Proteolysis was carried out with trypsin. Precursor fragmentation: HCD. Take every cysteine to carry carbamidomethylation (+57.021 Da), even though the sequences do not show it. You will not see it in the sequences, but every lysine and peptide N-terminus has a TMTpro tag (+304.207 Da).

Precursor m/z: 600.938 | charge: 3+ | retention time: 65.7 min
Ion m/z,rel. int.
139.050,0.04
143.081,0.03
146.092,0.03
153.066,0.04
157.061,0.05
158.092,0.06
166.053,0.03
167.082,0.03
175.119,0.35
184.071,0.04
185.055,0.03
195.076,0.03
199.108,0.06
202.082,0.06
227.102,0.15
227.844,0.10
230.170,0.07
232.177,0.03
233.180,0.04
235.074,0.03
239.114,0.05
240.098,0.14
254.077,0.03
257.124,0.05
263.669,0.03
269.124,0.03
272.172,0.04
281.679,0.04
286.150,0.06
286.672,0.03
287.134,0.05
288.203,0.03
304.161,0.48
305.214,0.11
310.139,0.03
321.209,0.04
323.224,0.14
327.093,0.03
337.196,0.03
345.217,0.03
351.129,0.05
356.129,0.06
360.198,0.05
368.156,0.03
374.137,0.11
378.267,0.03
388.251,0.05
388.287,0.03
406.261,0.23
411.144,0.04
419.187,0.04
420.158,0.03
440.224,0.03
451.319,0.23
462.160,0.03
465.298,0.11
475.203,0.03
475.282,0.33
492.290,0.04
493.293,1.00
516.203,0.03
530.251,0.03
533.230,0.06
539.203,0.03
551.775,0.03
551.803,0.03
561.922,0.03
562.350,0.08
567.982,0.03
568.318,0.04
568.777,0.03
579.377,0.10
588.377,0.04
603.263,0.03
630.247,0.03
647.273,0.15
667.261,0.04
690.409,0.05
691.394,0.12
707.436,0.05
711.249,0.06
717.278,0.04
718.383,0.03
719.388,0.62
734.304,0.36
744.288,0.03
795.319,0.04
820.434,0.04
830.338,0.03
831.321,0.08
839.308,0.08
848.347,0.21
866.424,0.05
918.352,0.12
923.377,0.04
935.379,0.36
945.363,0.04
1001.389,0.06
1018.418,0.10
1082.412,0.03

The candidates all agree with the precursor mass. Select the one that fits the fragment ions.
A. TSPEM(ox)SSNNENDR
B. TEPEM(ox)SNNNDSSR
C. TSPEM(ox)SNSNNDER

C (TSPEM(ox)SNSNNDER). Matched b and y ion counts: 10 for A, 2 for B and 13 for C.

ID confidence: 99%
Ion assignments:
m/z 175.119: y1
m/z 304.161: y2
m/z 419.187: y3
m/z 533.230: y4
m/z 647.273: y5
m/z 734.304: y6
m/z 848.347: y7
m/z 935.379: y8
m/z 1082.412: y9
m/z 406.261: b1
m/z 493.293: b2
m/z 719.388: b4
m/z 866.424: b5
m/z 158.092: y1-NH3
m/z 286.150: y2-H2O
m/z 287.134: y2-NH3
m/z 516.203: y4-NH3
m/z 630.247: y5-NH3
m/z 717.278: y6-NH3
m/z 830.338: y7-H2O
m/z 831.321: y7-NH3
m/z 918.352: y8-NH3
m/z 1018.418: y9-CH4SO
m/z 475.282: b2-H2O
m/z 378.267: a1
m/z 465.298: a2
m/z 562.350: a3
m/z 691.394: a4
m/z 184.071: SN-H2O internal
m/z 199.108: PE-CO internal
m/z 202.082: SN internal
m/z 227.102: PE internal
m/z 235.074: M(ox)S internal
m/z 356.129: PEM(ox)-H2O internal
m/z 374.137: PEM(ox) internal
m/z 305.214: intact tag